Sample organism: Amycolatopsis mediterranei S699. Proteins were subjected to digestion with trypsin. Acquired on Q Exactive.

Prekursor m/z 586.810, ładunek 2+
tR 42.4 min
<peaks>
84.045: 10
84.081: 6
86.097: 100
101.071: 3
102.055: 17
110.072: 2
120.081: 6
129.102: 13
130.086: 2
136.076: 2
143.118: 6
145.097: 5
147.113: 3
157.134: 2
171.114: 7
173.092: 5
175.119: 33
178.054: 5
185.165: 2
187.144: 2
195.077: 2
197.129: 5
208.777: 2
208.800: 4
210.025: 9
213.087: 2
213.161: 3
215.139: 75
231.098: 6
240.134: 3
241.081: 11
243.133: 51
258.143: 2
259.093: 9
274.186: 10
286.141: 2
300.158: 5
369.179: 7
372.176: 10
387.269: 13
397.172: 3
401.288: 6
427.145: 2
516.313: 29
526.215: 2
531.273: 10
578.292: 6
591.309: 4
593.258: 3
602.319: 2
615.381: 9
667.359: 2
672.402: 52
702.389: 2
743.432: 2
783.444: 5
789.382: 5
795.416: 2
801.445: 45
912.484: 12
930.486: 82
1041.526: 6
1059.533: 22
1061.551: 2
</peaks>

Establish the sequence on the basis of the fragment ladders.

The precursor has m/z 586.810 and charge 2+, which gives a neutral mass of 1171.605 Da.

y series, C-terminal residue first, counted from water plus a proton (19.018):
y1 175.119: +156.101 = R
y2 274.186: +99.067 = V
y3 387.269: +113.083 = L/I
y4 516.313: +129.044 = E
y5 615.381: +99.068 = V
y6 672.402: +57.021 = G
y7 801.445: +129.043 = E
y8 930.486: +129.041 = E
y9 1059.533: +129.047 = E
Remaining mass between the last y ion and MH+: 113.08 = L/I

b ladder, starting at 1.007 for a proton, read from the N-terminus:
b2 243.133: +242.126 = a gap that may be E + L/I, or K + N (this step gives no order)
b3 372.176: +129.043 = E

Peptide: LEEEGVEIVR | calculated mass: 1171.608 Da. The mass differences alone cannot distinguish L from I.

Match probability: 0.99
Fragment ions:
ion	m/z
y1	175.119
y2	274.186
y3	387.269
y4	516.313
y5	615.381
y6	672.402
y7	801.445
y8	930.486
y9	1059.533
b2	243.133
b3	372.176
y8-H2O	912.484
y9-H2O	1041.526
a2	215.139
parent-NH3(2+)	578.292
int. IV-CO	185.165
int. IV	213.161
int. EE-CO	231.098
int. EE-H2O	241.081
int. EE	259.093
int. EGV	286.141
E-H2O immonium	84.045
L/I immonium	86.097
E immonium	102.055